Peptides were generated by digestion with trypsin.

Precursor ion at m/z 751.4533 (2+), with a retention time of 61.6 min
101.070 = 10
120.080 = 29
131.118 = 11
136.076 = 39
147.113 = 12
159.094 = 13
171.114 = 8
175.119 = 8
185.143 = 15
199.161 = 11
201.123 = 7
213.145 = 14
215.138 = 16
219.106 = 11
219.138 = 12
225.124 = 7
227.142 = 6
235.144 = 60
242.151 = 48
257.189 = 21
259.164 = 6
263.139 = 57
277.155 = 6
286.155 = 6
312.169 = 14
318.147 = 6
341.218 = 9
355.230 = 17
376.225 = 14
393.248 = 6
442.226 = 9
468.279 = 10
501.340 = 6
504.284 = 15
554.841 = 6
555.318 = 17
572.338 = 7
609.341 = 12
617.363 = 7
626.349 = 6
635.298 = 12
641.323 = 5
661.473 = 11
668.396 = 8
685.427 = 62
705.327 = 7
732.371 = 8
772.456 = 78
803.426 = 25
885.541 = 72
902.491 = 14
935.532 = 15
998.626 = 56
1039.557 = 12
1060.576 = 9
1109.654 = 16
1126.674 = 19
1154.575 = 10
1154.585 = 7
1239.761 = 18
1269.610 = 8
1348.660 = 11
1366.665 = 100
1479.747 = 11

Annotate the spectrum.
y1+ +K = 147.113; y5+ = 501.340; y7+ +PS = 685.427; y8+ +S = 772.456; y9+ +L = 885.541; y10+ +L = 998.626; y11+ +Q = 1126.674; y12+ +L = 1239.761; b2+ +YV = 263.139; b3+ +L = 376.225; b4+ +Q = 504.284; b5+ +L = 617.363; y2-NH3+ = 201.123; y7-NH3+ = 668.396; y11-NH3+ = 1109.654; y11-H2O++ = 554.841; a2+ = 235.144; GI internal = 171.114; LQ internal = 242.151; VLQ internal = 341.218; PSGII internal = 468.279; Imm-Q = 101.070; Imm-Y = 136.076

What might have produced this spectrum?
YVLQLLSPSGIIAK (99%)

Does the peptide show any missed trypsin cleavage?
None were missed.